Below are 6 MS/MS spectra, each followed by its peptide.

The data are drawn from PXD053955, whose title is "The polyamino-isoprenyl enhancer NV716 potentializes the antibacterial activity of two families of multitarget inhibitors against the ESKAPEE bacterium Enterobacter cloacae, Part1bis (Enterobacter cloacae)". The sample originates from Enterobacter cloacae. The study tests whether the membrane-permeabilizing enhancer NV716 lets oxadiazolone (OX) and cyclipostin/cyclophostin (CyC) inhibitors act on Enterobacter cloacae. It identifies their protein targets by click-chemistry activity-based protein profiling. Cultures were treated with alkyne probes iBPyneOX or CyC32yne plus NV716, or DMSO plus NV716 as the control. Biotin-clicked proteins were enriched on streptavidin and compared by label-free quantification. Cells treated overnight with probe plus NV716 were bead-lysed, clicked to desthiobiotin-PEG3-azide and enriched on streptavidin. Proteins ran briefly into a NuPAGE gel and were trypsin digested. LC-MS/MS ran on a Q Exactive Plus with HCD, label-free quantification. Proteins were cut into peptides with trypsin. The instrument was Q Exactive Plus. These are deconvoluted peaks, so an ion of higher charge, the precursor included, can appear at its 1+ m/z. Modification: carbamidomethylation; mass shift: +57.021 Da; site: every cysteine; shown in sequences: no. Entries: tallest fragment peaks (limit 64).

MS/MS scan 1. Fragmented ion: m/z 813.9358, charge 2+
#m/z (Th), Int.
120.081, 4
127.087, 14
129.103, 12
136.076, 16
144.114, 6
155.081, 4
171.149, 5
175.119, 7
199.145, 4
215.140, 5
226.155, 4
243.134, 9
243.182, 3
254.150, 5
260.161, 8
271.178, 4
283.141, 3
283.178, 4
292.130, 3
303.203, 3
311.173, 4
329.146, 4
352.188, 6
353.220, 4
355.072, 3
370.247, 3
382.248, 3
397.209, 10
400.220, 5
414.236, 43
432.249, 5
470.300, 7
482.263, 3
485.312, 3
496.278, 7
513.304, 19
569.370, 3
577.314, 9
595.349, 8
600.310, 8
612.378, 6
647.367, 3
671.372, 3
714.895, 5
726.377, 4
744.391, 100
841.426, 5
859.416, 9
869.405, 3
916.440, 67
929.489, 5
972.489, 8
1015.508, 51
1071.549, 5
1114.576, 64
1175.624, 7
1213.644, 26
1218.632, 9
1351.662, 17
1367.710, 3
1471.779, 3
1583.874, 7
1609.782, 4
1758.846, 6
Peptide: LEK(carb)VVVGDPSQEGVK 90%
Monoisotopic mass: 1625.8625 Da
Intensity explained: 69%
Bond coverage: 9 of 14
Identified fragments: 303.20: y3+, 432.25: y4+, 744.39: y7+, 859.42: y8+, 916.44: y9+, 1015.51: y10+, 1114.58: y11+, 1213.64: y12+, 243.13: b2+, 414.24: b3+, 513.30: b4+, 612.38: b5+, 129.10: y1-H2O+, 726.38: y7-H2O+, 1367.71: y13-NH3+, 397.21: b3-NH3+, 496.28: b4-NH3+, 595.35: b5-NH3+, 482.26: b9-NH3++, 215.14: a2+, 485.31: a4+, 171.15: int VV-CO, 199.15: int VV, 243.18: int K(carb)V-CO, 271.18: int K(carb)V, 370.25: int K(carb)VV, 400.22: int EK(carb)V

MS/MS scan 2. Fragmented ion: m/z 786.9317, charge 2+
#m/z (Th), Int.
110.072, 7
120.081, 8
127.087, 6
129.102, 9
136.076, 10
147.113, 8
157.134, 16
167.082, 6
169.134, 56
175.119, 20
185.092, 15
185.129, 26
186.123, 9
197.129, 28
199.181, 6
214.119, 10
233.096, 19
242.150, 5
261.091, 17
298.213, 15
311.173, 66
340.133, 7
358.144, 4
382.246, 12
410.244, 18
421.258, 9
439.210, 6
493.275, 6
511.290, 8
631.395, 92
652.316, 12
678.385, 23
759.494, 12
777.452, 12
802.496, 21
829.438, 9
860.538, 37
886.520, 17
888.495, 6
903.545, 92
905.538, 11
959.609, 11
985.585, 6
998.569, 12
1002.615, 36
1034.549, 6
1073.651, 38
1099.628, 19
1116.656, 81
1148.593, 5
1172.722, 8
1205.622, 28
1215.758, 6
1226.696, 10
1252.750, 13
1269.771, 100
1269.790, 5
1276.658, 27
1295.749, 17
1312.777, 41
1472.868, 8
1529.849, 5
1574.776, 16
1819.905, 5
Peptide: EMPVNVTK(carb)PIFVR 90%
Monoisotopic mass: 1571.8494 Da
Intensity explained: 57%
Bond coverage: 9 of 12
Identified fragments: 175.12: y1+, 421.26: y3+, 631.40: y5+, 802.50: y6+, 903.55: y7+, 1002.62: y8+, 1116.66: y9+, 1312.78: y11+, 261.09: b2+, 358.14: b3+, 886.52: y7-NH3+, 985.59: y8-NH3+, 1099.63: y9-NH3+, 1295.75: y11-NH3+, 340.13: b3-H2O+, 652.32: b6-H2O+, 233.10: a2+, 169.13: int PV-CO, 186.12: int VN-CO, 197.13: int PV, 214.12: int VN, 311.17: int PVN, 382.25: int K(carb)PI, 410.24: int PVNV, 511.29: int PVNVT, 120.08: imm(F)

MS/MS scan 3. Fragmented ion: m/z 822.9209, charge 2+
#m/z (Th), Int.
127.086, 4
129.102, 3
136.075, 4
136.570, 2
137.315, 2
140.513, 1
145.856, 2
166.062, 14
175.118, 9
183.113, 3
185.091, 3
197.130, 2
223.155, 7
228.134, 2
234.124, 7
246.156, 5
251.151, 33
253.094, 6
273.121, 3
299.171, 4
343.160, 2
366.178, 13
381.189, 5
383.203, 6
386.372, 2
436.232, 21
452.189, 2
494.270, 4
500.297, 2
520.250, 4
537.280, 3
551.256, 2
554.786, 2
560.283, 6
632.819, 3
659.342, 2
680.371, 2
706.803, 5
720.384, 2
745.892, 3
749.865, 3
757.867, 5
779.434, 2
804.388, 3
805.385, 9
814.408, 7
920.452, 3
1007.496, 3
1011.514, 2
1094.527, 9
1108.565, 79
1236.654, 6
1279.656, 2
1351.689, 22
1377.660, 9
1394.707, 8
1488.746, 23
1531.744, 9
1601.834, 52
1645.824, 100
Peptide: IHDK(carb)PTTEAVTSFR 90%
Monoisotopic mass: 1643.8267 Da
Intensity explained: 34%
Bond coverage: 7 of 13
Identified fragments: 175.12: y1+, 680.37: y6+, 1011.51: y9+, 1108.57: y10+, 554.79: y10++, 1279.66: y11+, 1394.71: y12+, 1531.74: y13+, 251.15: b2+, 366.18: b3+, 537.28: b4+, 1377.66: y12-NH3+, 757.87: y13-NH3++, 520.25: b4-NH3+, 223.16: a2+, 814.41: p-NH3++

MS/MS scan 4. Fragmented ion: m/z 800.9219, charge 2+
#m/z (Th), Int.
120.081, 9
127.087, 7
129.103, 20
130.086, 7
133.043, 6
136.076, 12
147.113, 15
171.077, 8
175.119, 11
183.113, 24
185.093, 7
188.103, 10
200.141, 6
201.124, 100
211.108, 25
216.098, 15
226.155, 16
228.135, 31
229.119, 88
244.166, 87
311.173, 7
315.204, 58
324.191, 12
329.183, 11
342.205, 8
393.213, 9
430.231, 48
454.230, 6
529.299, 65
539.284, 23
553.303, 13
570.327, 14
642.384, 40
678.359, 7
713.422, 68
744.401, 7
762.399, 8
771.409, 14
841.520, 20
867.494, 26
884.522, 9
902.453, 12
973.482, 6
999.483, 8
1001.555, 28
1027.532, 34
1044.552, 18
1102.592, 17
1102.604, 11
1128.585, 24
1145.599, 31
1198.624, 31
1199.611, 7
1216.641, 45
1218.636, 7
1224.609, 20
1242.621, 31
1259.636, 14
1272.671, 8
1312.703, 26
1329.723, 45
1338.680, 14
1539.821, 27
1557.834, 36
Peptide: EVLNTCK(carb)AIVDAPK 90%
Monoisotopic mass: 1599.8290 Da
Intensity explained: 65%
Bond coverage: 12 of 13
Identified fragments: 147.11: y1+, 244.17: y2+, 315.20: y3+, 430.23: y4+, 529.30: y5+, 642.38: y6+, 713.42: y7+, 884.52: y8+, 1044.55: y9+, 1145.60: y10+, 1259.64: y11+, 229.12: b2+, 342.21: b3+, 129.10: y1-H2O+, 130.09: y1-NH3+, 226.16: y2-H2O+, 867.49: y8-NH3+, 1027.53: y9-NH3+, 1128.59: y10-NH3+, 1242.62: y11-NH3+, 678.36: y12-NH3++, 211.11: b2-H2O+, 324.19: b3-H2O+, 539.28: b5-H2O+, 201.12: a2+, 188.10: int NT-CO, 200.14: int LN-CO, 216.10: int NT, 228.14: int LN, 311.17: int LNT-H2O, 329.18: int LNT, 133.04: imm(C(cam))

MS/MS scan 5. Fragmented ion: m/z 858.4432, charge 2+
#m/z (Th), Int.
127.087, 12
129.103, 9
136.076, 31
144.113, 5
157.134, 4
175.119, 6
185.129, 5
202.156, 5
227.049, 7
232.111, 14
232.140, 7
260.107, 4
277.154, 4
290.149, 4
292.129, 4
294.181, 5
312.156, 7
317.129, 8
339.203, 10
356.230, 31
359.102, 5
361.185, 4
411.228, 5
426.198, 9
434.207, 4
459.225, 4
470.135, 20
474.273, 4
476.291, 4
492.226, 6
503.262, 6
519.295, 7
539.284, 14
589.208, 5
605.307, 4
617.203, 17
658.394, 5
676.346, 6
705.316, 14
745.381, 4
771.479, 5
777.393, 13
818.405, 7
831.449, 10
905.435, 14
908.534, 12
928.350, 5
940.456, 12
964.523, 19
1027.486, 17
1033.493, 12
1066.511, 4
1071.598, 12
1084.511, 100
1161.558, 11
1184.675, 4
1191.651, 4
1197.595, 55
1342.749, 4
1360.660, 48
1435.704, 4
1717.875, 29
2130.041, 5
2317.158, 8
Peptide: LAK(carb)YIGSYTALMEGR 90%
Monoisotopic mass: 1714.8712 Da
Intensity explained: 51%
Bond coverage: 13 of 14
Identified fragments: 175.12: y1+, 232.14: y2+, 361.19: y3+, 492.23: y4+, 605.31: y5+, 676.35: y6+, 777.39: y7+, 940.46: y8+, 1027.49: y9+, 1084.51: y10+, 1197.60: y11+, 1360.66: y12+, 185.13: b2+, 356.23: b3+, 519.30: b4+, 1066.51: y10-H2O+, 339.20: b3-NH3+, 157.13: a2+, 277.15: int YI, 136.08: imm(Y)

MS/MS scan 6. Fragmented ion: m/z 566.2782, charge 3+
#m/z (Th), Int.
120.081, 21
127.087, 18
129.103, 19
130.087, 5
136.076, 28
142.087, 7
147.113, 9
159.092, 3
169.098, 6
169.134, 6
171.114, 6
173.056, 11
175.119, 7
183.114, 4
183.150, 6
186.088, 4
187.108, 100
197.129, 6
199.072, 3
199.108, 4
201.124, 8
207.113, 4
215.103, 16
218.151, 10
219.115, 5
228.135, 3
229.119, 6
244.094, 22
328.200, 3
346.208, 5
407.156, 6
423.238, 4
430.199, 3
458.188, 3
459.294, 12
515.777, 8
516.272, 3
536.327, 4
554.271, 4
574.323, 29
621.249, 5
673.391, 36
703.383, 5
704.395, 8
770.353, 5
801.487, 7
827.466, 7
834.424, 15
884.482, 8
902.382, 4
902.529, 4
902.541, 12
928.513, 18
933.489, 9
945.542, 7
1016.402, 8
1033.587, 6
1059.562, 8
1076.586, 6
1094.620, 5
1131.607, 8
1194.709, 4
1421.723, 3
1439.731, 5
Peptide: DVDGAYMTK(carb)VDLQAK 90%
Monoisotopic mass: 1695.8138 Da
Intensity explained: 60%
Bond coverage: 10 of 14
Identified fragments: 147.11: y1+, 218.15: y2+, 346.21: y3+, 459.29: y4+, 574.32: y5+, 673.39: y6+, 945.54: y8+, 1076.59: y9+, 215.10: b2+, 458.19: b5+, 621.25: b6+, 129.10: y1-H2O+, 130.09: y1-NH3+, 201.12: y2-NH3+, 328.20: y3-H2O+, 827.47: y7-NH3+, 928.51: y8-NH3+, 1059.56: y9-NH3+, 187.11: a2+, 173.06: int DG, 229.12: int DL, 244.09: int DGA, 407.16: int DGAY, 136.08: imm(Y)